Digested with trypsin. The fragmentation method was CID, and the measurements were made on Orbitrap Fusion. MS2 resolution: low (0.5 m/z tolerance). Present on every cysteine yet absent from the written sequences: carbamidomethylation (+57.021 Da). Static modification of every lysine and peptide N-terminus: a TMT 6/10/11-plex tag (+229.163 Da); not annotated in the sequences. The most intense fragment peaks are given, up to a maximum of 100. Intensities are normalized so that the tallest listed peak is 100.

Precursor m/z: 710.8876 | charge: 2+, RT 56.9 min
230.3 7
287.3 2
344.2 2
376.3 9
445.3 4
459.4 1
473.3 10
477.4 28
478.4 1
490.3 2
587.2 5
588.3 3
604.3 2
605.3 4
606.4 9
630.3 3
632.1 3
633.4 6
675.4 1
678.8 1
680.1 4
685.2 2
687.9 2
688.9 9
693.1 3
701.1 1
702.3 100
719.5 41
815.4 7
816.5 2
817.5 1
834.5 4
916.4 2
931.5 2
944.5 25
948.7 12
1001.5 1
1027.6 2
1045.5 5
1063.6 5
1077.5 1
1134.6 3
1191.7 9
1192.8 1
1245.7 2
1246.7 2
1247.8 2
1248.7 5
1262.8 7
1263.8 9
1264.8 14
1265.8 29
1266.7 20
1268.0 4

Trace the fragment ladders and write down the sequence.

The uncharged mass of the precursor at m/z 710.8876 (2+) is 1419.761 Da.

y ladder as read from the C-terminus, with water plus a proton (19.018) as the base:
y1 376.3: +357.3 = K(+229.16)
y2 477.4: +101.1 = T
y3 606.4: +129.0 = E
y4 719.5: +113.1 = L/I
y5 834.5: +115.0 = D
y6 948.7: +114.2 = N
y 1134.6: +185.9 = a mass that would fit W, or A + D, or E + G, or S + V
Final y -> MH+: 286.2 = G with the terminal +229.16

b-ion series, N-terminus onward, starting at 1.007 (a proton):
b1 287.3: +286.3 = G with the terminal +229.16
b2 344.2: +56.9 = G
b3 473.3: +129.1 = E
b4 587.2: +113.9 = N
b6 815.4: +228.2 = a mass that would fit D + L/I, or E + V, or M + P, or N + N
b7 944.5: +129.1 = E
b8 1045.5: +101.0 = T
Subtracting water and the last b ion from MH+: 357.3 = K(+229.16)

So the match is GGENDLETK, and its mass works out to 1419.761 Da. The masses do not tell L from I, so that choice is not read from the ladders.

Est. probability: 0.99
Peak identities: y1 = 376.3; y2 = 477.4; y3 = 606.4; y4 = 719.5; y5 = 834.5; y6 = 948.7; y8 = 1134.6; b1 = 287.3; b2 = 344.2; b3 = 473.3; b4 = 587.2; b6 = 815.4; b7 = 944.5; b8 = 1045.5; y6-NH3 = 931.5; a3 = 445.3; a7 = 916.4; y2 isotope = 478.4